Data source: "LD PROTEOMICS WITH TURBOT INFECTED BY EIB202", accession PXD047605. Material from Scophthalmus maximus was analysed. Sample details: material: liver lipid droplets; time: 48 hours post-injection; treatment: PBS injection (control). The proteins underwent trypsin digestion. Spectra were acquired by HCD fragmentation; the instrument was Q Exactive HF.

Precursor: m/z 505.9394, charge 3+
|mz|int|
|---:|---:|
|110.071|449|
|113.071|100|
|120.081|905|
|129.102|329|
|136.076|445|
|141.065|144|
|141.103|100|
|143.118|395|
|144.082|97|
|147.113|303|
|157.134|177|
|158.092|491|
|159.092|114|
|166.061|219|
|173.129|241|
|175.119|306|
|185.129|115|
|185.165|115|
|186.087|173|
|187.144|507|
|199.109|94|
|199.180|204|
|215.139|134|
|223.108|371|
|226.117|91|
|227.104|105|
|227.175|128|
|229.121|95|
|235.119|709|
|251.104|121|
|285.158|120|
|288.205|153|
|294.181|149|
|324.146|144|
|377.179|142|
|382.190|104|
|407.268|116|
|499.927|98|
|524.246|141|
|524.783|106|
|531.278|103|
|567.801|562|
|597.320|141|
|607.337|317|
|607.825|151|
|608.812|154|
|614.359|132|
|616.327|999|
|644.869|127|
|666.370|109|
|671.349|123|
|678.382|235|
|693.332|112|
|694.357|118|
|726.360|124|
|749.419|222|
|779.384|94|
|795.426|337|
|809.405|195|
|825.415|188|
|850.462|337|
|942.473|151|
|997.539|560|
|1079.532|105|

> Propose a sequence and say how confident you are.
NAVPHFTAAAELFK (99%)

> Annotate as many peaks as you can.
110.071 → immonium H
120.081 → immonium F
129.102 → y1-18
147.113 → y1
158.092 → a2
186.087 → b2
235.119 → internal-PH
285.158 → b3
294.181 → y2
382.190 → internal-PHF
407.268 → y3
499.927 → precursor-18^3
567.801 → y10^2
616.327 → y11^2
678.382 → y6
749.419 → y7
850.462 → y8
997.539 → y9

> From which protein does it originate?
Protein disulfide-isomerase A5 (F2P81_021504, A0A6A4S1C2), residues 502 to 515 (other genes whose proteins hold it: 2).

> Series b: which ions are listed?
b2 and b3.